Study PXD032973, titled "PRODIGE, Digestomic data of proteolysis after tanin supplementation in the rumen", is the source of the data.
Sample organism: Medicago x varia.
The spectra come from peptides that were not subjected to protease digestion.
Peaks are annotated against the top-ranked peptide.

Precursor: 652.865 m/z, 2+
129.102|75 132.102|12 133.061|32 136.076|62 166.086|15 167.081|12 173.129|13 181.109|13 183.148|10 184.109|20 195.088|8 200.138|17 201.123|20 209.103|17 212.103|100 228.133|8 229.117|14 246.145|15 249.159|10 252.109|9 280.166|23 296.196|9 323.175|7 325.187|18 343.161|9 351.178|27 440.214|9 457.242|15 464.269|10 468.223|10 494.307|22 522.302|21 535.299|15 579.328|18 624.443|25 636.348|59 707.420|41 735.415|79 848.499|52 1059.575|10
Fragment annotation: {"y1": 133.061, "a2": 173.129, "AH-CO internal": 181.109, "PN-CO internal": 184.109, "HG internal": 195.088, "b2": 201.123, "AH internal": 209.103, "PN internal": 212.103, "y2-H2O": 228.133, "y2-NH3": 229.117, "y2": 246.145, "HGG internal": 252.109, "b3-H2O": 296.196, "LPN internal": 325.187, "y3-NH3": 343.161, "HGGV internal": 351.178, "y4-NH3": 440.214, "y4": 457.242, "a5": 494.307, "b5": 522.302, "b6": 579.328, "b7": 636.348, "a8": 707.420, "b8": 735.415, "b9": 848.499}
Top hit: VTIAHGGVLPNIN [0.90]
PTMs: none
Formula: C58H97N17O17
Calculated monoisotopic mass: 1303.7248 Da
Explained intensity: 67%
Backbone bonds with an ion: 8 of 12
Observed mass: 1303.715 Da
Residues whose order the peaks leave open: V1-T2, I3-H5, P10-N11